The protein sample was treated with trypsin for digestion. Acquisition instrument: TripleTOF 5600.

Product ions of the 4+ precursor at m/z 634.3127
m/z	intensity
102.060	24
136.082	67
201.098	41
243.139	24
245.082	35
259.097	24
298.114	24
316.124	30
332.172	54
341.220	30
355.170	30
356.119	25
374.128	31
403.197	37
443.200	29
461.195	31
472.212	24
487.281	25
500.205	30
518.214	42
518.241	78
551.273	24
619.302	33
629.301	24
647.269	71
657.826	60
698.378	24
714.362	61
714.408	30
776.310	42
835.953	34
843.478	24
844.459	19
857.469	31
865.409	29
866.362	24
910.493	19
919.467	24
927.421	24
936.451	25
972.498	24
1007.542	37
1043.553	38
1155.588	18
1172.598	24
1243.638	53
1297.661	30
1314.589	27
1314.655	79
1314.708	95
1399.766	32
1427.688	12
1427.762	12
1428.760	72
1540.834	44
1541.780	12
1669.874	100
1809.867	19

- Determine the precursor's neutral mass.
  2533.222 Da, i.e. (m/z − 1.00728) × 4.

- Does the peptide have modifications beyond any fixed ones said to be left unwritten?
  Modifications to report: none.

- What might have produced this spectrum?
  KTEKEVQEAEAAILEPAYADEEA
Confidence: 0.99
Other candidates: none

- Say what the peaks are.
  403.197 internal PAYA, 487.281 b4, 647.269 internal PAYADE, 657.826 b12²⁺, 698.378 b6-NH3, 714.362 b13²⁺, 843.478 b7, 910.493 b17-H2O²⁺, 919.467 b17²⁺, 972.498 b8, 1043.553 b9, 1155.588 b10-NH3, 1172.598 b10, 1243.638 b11, 1297.661 b12-NH3, 1314.655 b12, 1399.766 a13, 1427.762 b13, 1540.834 b14, 1669.874 b15

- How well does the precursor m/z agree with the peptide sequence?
  The theoretical m/z is 634.3091, which gives an error of +5.7 ppm.